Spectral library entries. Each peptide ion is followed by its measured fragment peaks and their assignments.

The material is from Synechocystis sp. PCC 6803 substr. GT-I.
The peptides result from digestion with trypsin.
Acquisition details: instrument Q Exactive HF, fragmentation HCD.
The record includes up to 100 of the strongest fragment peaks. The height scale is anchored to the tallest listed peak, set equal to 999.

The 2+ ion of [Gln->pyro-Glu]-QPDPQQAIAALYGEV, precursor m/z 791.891
748.33(999) = b7
136.08(535) = imm Y
677.29(446) = b6
133.09(401)
861.41(397) = b8
229.12(350) = y2-H2O
187.07(299) = int(GE)
932.45(296) = b9
600.38(222)
549.23(218) = b5
350.13(191) = int(YGE)
221.09(180) = int(YG)
1181.69(177)
971.56(153)
1003.48(148) = b10
211.01(134)
183.15(129)
395.10(118)
159.08(118) = int(GE-CO)
177.11(110)
226.12(104) = int(PQ)
466.73(91)
566.26(90) = int(PDPQQ)
842.51(87)
451.16(83)
120.08(83)
304.19(83)
341.15(79) = int(DPQ)
304.15(77) = y3
331.21(77)
405.20(76)
354.18(75) = int(PQQ)
247.13(74) = y2
502.25(72)
185.16(72)
713.47(72)
438.20(70) = int(PDPQ)
731.30(68) = b7-NH3
213.16(68)
467.22(66) = y4
286.14(64) = y3-H2O
201.12(63)
591.35(62)
423.14(59)
1317.75(59)
166.09(37)
844.38(36) = b8-NH3
118.09(35) = y1
263.10(33)
431.21(33)
221.14(32)
277.15(32) = int(LY)
249.16(32) = int(LY-CO)
175.12(31)
256.17(31) = int(AIA)
141.07(31)
915.42(31) = b9-NH3
342.20(30)
678.90(30)
334.18(30) = int(LYG)
131.07(30)
231.08(28)
359.16(28)
592.31(28)
1185.69(27)
183.11(27)
159.09(27)
430.28(27)
1229.71(26)
615.35(26)
327.20(26) = int(AIAA)
730.32(26) = b7-H2O
1141.66(25)
1084.64(25)
340.19(24)
157.10(24)
1097.63(24)
422.14(23)
421.21(23)
543.36(23)
469.23(23)
387.19(22)
210.03(22)
419.23(21) = int(AALY)
1273.75(21)
322.14(21)
455.29(21)
314.21(20)
660.26(20) = b6-NH3
520.28(20)
1173.60(20)
130.05(19)
425.21(19) = int(PQQA)
1361.78(19)
609.34(19) = int(PQQAIA)
449.20(19) = y4-H2O
296.20(18)
211.14(18)
209.09(18) = b2
740.55(17)
How sure: confident